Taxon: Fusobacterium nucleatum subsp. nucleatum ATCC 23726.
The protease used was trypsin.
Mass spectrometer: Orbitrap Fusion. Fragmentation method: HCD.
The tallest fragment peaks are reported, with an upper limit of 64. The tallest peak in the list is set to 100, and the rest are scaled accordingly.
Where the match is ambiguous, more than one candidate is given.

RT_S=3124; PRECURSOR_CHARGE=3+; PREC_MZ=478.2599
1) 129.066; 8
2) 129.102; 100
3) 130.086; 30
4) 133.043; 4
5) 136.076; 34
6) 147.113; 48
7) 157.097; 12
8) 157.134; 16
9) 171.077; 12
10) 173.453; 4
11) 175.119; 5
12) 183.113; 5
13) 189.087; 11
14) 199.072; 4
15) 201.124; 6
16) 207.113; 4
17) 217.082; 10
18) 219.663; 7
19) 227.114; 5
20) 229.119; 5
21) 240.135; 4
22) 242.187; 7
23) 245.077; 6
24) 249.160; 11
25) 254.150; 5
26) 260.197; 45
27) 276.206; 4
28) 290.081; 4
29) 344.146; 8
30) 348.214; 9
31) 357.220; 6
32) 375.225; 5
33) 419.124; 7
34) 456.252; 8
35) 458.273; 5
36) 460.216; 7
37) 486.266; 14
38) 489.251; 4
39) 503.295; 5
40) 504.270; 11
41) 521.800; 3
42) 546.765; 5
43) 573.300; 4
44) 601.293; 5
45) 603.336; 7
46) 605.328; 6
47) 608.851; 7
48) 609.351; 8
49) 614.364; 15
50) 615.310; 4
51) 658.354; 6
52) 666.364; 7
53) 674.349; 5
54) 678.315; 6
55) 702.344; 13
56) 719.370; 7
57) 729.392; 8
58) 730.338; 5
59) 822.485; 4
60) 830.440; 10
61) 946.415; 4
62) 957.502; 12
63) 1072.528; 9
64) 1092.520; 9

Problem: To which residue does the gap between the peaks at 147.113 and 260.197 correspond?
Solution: Gap of 113.084 observed, consistent with residue mass 113.084 for leucine or isoleucine (L/I).

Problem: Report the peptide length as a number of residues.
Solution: Residues: 12.

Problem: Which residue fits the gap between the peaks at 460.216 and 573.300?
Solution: The gap equals 113.084 and corresponds to leucine or isoleucine (L/I), which has a residue mass of 113.084.

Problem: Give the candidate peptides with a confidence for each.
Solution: TDSRIEKVEDLK
Conf.: 99%
Also possible: -

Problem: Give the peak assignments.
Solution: y1-H2O = 129.102, y1 = 147.113, y2 = 260.197, y1-NH3 = 130.086, int. SRIE = 486.266, b6 = 702.344, y4 = 504.270, a2 = 189.087, b2 = 217.082, b7 = 830.440, int. VED = 344.146, y10^2 iso1 = 609.351, b8-H2O^2 = 456.252, y11^2 = 666.364, b4 = 460.216, y2-H2O = 242.187, y5 = 603.336, y10^2 = 608.851, y3 = 375.225, a6 = 674.349, b5 = 573.300, b2-H2O = 199.072

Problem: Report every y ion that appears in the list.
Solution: y1, y2, y3, y4, y5, y10 and y11.

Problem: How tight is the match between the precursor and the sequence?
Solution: Since the calculated m/z is 478.2596, the error works out to +0.7 ppm.

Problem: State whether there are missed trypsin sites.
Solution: 2: after R4 and K7.

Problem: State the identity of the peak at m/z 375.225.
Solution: m/z 375.225 is due to y3, that is, the last 3 residues (DLK), charge 1+.